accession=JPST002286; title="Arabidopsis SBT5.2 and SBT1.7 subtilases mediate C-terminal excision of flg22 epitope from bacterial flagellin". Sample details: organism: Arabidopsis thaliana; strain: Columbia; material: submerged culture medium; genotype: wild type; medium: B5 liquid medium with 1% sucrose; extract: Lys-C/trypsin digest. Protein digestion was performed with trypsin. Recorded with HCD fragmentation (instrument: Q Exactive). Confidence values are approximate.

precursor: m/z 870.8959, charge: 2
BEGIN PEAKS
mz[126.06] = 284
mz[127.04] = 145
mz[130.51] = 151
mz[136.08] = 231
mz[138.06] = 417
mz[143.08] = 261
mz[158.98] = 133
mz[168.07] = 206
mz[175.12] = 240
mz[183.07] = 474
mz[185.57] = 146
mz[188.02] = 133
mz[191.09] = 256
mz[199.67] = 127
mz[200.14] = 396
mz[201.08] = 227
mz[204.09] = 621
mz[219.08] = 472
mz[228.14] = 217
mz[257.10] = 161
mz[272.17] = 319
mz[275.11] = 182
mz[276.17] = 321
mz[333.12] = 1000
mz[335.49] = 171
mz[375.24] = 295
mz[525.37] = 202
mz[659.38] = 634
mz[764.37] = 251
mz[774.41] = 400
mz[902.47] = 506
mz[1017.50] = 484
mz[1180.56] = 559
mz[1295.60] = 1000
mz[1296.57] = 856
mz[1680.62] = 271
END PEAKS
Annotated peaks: 175.12 y1, 276.17 y2, 375.24 y3, 659.38 y6, 774.41 y7, 902.47 y8, 1017.50 y9, 1180.56 y10, 1295.60 y11, 219.08 b2, 333.12 b3, 191.09 a2, 200.14 int. NI-CO, 228.14 int. NI, 136.08 immonium Y
Candidate sequences:
1. SMNIDYDQDGQVVTR (very strong, 99%)
Modifications: none
Elemental formula: C71H113N21O28S
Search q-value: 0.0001